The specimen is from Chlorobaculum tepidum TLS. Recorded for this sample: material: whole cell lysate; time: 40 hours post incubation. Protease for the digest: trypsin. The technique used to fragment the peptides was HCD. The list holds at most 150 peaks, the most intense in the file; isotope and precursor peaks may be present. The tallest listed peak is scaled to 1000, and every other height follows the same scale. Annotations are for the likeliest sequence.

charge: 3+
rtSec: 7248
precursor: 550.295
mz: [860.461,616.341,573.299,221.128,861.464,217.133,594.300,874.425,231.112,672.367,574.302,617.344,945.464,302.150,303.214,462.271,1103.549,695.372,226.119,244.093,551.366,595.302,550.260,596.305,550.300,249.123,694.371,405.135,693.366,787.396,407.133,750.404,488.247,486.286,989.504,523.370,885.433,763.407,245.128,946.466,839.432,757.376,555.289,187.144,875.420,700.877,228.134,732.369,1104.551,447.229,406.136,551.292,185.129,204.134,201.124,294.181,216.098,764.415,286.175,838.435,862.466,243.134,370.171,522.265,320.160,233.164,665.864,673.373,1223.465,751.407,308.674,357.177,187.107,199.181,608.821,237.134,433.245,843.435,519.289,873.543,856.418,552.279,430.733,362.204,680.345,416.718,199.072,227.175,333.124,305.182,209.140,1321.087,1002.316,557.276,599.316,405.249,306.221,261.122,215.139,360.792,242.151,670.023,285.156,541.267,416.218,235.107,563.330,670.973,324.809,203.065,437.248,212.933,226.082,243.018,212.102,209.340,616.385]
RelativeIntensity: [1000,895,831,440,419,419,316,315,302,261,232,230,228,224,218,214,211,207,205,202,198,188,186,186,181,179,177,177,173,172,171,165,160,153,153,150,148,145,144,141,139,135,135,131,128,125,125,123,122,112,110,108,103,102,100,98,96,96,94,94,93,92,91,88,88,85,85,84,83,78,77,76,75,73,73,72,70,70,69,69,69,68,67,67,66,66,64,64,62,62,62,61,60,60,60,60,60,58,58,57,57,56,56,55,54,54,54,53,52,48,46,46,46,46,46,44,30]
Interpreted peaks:
303.214 y2 +RK
519.289 y4 +TD
616.341 y5 +P
308.674 y5^2
763.407 y6 +F
860.461 y7 +P
430.733 y7^2
989.504 y8 +E
1103.549 y9 +N
552.279 y9^2
608.821 y10^2 +L
700.877 y12^2 +AL
249.123 b2 +FT
320.160 b3 +A
433.245 b4 +L
599.316 y5-NH3
843.435 y7-NH3
231.112 b2-H2O
302.150 b3-H2O
221.128 a2
405.249 a4
286.175 int. TAL
357.177 int. LNE
617.344 y5 13C
764.415 y6 13C
861.464 y7 13C
862.466 y7 13C2
1104.551 y9 13C
Top candidate: FTALLNEPFPTDRK 99%
Modified residues: none | Calculated mass: 1647.8621 Da | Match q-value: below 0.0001 | Organism: Chlorobaculum tepidum